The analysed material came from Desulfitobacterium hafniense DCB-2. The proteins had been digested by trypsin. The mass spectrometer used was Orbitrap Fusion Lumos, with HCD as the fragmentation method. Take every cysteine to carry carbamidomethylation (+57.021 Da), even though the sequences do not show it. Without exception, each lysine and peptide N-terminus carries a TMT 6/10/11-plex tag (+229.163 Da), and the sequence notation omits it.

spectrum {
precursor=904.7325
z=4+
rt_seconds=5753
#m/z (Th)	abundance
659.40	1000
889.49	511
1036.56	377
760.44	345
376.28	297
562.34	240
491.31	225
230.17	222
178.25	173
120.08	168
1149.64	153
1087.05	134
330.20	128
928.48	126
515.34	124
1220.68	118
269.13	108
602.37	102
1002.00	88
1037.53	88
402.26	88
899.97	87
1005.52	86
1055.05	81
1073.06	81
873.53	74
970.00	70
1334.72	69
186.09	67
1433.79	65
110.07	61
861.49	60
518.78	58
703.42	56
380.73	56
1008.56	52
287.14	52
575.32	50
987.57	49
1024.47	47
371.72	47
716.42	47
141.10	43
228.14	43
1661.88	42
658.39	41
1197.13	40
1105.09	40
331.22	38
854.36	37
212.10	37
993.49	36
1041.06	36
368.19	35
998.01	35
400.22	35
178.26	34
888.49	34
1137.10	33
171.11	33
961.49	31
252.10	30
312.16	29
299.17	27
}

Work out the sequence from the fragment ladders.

Precursor: m/z 904.7325; charge: 4+; neutral mass: 3614.901 Da.

y series (read from the C-terminus; start 19.018, water plus a proton):
y1 376.28: +357.26 = K(+229.16)
y2 491.31: +115.03 = D
y3 562.34: +71.03 = A
y4 659.40: +97.06 = P
y6 873.53: +214.13 = possibly L/I + T
y7 987.57: +114.04 = N
Mass difference, last y ion to MH+: 2628.34 = an open gap

b ladder (N-terminus first), start = proton (1.007):
b1 331.22: +330.21 = T with the terminal +229.16
b2 402.26: +71.04 = A
b3 515.34: +113.08 = L/I
b4 602.37: +87.03 = S
b5 703.42: +101.05 = T
b6 760.44: +57.02 = G
b7 889.49: +129.05 = E
b8 1036.56: +147.07 = F
b9 1149.64: +113.08 = L/I
b10 1220.68: +71.04 = A
b11 1334.72: +114.04 = N
b12 1433.79: +99.07 = V
b14 1661.88: +228.09 = possibly M + P, or N + N

Joining the ladders at b 1661.88 and y 987.57: 967.47 = an open gap

Combined: TALSTGEFLANV<gap 228.09><gap 967.47>N<gap 214.13>PADK. These steps give only the mass of each gap. L stands for leucine or isoleucine, which have the same mass.

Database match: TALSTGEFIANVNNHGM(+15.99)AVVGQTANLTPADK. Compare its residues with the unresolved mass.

228.09 Da is NN, whose residues add up to 228.086.
967.47 Da is HGM(+15.99)AVVGQTA, whose residues add up to 967.455.
214.13 Da is LT, whose residues add up to 214.132.
Total: 3614.877 Da calculated, 3614.901 Da from the precursor.

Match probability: 99%
Annotation:
  110.07 immonium H
  120.08 immonium F
  171.11 int(AV)
  186.09 int(AN)
  228.14 int(NL)
  230.17 whole tag
  269.13 int(GQT-H2O)
  287.14 int(GQT)
  299.17 int(IAN)
  330.20 y4++
  331.22 b1+
  371.72 y5-H2O++
  376.28 y1+
  380.73 y5++
  400.22 int(TANL)
  402.26 b2+
  491.31 y2+
  515.34 b3+
  562.34 y3+
  602.37 b4+
  659.40 y4+
  703.42 b5+
  760.44 b6+
  861.49 a7+
  873.53 y6+
  889.49 b7+
  899.97 b15++
  928.48 b16++
  987.57 y7+
  993.49 b17-NH3++
  1002.00 b17++
  1005.52 y27+++
  1008.56 a8+
  1036.56 b8+
  1087.05 b19++
  1149.64 b9+
  1220.68 b10+
  1334.72 b11+
  1433.79 b12+
  1661.88 b14+